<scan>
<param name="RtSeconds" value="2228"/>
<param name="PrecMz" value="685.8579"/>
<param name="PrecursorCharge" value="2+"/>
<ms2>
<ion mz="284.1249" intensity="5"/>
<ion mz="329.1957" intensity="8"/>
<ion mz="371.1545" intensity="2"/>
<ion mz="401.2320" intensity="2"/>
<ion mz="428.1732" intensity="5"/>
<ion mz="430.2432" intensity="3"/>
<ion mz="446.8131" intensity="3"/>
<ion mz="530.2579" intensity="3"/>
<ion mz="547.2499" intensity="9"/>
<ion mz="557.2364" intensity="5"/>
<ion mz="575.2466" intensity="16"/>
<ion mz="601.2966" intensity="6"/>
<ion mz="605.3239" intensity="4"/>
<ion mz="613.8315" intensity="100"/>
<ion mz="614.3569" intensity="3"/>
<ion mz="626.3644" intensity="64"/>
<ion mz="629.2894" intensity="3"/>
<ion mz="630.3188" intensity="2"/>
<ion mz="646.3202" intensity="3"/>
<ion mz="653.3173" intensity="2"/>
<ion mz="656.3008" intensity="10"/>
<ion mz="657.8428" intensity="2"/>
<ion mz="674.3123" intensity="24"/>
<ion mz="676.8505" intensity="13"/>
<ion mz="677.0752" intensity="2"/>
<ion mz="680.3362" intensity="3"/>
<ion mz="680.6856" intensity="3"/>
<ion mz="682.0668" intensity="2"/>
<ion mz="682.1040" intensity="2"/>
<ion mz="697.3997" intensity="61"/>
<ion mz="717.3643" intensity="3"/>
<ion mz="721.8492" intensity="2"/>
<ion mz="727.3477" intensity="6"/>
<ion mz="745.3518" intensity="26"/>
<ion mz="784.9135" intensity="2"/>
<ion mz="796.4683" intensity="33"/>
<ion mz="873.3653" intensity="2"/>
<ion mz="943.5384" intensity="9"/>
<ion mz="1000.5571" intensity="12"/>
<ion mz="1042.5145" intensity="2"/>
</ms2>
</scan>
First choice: no confident match
Measured neutral mass: 1369.701 Da

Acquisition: The proteins underwent trypsin digestion. Note that the instrument was timsTOF Pro.